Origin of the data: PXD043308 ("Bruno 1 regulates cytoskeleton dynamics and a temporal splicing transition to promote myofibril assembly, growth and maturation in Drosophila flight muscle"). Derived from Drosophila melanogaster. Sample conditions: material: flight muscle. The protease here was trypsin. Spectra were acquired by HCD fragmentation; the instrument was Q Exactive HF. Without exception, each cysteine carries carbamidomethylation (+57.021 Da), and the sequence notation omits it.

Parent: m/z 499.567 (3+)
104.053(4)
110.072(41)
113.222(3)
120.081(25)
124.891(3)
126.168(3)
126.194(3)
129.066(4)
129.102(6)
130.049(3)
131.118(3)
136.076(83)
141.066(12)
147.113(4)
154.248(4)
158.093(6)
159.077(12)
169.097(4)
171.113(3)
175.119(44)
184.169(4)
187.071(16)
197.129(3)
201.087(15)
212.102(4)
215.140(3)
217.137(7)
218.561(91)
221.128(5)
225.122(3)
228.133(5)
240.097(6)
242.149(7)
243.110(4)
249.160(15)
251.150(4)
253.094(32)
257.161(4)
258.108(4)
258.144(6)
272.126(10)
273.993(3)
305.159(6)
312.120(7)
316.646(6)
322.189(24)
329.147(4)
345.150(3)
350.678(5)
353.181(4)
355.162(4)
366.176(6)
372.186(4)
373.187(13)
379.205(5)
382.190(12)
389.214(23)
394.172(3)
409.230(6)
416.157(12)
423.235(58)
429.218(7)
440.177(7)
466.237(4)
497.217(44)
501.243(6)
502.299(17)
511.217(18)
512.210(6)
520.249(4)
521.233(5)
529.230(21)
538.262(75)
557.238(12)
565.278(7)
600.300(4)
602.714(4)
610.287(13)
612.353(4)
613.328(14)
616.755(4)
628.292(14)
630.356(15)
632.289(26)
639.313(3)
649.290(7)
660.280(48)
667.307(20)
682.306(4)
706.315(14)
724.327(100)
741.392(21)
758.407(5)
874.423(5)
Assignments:
104.053 → Imm-M
110.072 → Imm-H
120.081 → Imm-F
136.076 → Imm-Y
158.093 → y1-NH3
159.077 → internal-GE-CO
171.113 → internal-IG
175.119 → y1
187.071 → internal-GE
217.137 → a2
251.150 → internal-LH
253.094 → internal-HD
305.159 → y2-NH3
322.189 → y2
366.176 → internal-LHD
382.190 → b3
416.157 → internal-HDY
423.235 → y3
497.217 → b4
520.249 → y4-H2O
521.233 → y4-NH3
538.262 → y4
632.289 → a5
649.290 → y5-H2O
660.280 → b5
667.307 → y5
706.315 → y6-H2O
724.327 → y6
Proposed peptide: MLHDYIGEDTFR
Posterior probability: 99%
Elemental formula: C66H97N17O21S; Cleavages seen: 9 of 11; Measured neutral mass: 1495.679 Da
Probable second peptide in the scan: QEAEAVLQQLNQK/3 at m/z 500.27, with y1 147.113, b2 258.108, b3 329.147, y3 389.214, y4 502.299, b6 628.292, y5 630.356